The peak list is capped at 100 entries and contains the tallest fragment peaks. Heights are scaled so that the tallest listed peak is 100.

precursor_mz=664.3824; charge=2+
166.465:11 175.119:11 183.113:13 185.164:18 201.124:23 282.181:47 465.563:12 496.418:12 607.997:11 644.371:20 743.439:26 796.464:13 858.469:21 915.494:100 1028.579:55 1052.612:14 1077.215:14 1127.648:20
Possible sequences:
1. LSVLGDVILNER - very strong, 99%
PTMs: none | Molecular formula: C58H102N16O19 | Share of listed intensity explained: 76% | Neutral mass: 1326.750 Da | Order taken from the database: L1-S2, I8-E11
Peak labels: y1 = 175.119, b2-H2O = 183.113, b2 = 201.124, b3-H2O = 282.181, y5 = 644.371, y6 = 743.439, y7 = 858.469, y8 = 915.494, y9 = 1028.579, y10 = 1127.648

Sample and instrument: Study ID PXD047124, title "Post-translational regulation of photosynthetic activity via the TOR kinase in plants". The sample was prepared from Nicotiana benthamiana. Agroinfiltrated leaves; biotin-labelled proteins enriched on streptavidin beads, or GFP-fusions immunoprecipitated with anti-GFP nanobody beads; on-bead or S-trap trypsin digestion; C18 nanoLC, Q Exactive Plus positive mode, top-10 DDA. Sample conditions: material: leaf; treatment: biotin labelling; extract: streptavidin enrichment of biotinylated proteins. For digestion, trypsin was used. Fragmentation was carried out by HCD.